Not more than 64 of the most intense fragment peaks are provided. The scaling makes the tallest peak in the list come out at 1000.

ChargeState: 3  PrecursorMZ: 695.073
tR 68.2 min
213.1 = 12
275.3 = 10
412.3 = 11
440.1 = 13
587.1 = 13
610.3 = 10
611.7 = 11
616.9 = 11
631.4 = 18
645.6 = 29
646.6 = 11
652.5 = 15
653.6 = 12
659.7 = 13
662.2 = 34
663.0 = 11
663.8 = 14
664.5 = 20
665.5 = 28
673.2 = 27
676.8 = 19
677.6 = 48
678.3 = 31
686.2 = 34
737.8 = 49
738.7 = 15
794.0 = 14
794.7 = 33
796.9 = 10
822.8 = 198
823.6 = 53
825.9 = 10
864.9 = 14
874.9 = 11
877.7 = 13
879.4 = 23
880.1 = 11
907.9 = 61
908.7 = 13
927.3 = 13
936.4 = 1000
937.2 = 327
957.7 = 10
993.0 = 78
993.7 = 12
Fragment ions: 645.6 = y12^2, 737.8 = y14^2 +AI, 822.8 = y16^2 +GI, 879.4 = y17^2 +L, 936.4 = y19^2 +GG, 993.0 = y20^2 +L, 662.2 = y20^3
Suggested sequence: VLGGLGIAIISTNQGVVTDKK
Conf.: 99%
Elemental formula: C92H163N25O29 | Explained intensity: 58% | Cleavages seen: 6 of 20 | Protein match: Small ribosomal subunit protein uS8 (rpsH, A0A1M5ZSA4) | Location: 98-118 | Precursor neutral mass: 2082.197 Da | Order taken from the database: G6-I7, A8-I9, I10-K21

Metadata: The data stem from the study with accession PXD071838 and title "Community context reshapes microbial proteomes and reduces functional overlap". The proteins underwent trypsin digestion. Fragmentation | CID. Fragments were measured at unit resolution, so match them within 0.5 m/z.